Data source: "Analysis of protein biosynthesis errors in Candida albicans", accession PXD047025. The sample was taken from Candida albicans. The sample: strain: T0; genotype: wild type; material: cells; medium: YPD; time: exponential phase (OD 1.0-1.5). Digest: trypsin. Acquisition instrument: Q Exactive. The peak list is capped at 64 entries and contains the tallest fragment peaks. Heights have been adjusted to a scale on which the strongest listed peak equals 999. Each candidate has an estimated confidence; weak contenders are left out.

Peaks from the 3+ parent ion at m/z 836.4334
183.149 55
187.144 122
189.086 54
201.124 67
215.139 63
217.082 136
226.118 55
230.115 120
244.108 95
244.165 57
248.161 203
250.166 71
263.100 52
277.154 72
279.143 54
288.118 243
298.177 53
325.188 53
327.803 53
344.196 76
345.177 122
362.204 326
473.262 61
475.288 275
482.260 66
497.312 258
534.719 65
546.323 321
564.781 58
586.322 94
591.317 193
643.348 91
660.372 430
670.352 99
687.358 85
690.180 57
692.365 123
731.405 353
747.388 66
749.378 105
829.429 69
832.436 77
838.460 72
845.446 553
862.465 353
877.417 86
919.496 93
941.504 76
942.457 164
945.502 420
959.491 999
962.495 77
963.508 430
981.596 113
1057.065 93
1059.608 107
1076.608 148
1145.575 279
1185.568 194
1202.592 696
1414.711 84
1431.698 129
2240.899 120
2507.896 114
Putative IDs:
  YLDKATGLTLTQGWNNANALNTK (confidence 99%)
PTMs: none | Molecular formula: C110H175N31O36 | Monoisotopic mass: 2506.2816 Da | Explained intensity: 72% | Bond coverage: 17 of 22 | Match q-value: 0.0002 | Source protein: Mitochondrial outer membrane protein porin (POR1, P83781) | Residues: 61-83 | Residues the ladder does not order: Y1-L2, D3-A5, T11-Q12, T22-K23
Matched peaks: 248.161 = y2, 362.204 = y3, 475.288 = y4, 546.323 = y5, 660.372 = y6, 731.405 = y7, 845.446 = y8, 959.491 = y9, 1145.575 = y10, 1202.592 = y11, 1431.698 = y13, 277.154 = b2, 591.317 = b5, 692.365 = b6, 749.378 = b7, 862.465 = b8, 963.508 = b9, 482.260 = b9++, 1076.608 = b10, 344.196 = y3-H2O, 345.177 = y3-NH3, 643.348 = y6-NH3, 942.457 = y9-NH3, 564.781 = y10-NH3++, 1185.568 = y11-NH3, 945.502 = b9-H2O, 473.262 = b9-H2O++, 187.144 = internal-LT-CO, 215.139 = internal-LT, 230.115 = internal-TQ, 244.108 = internal-GW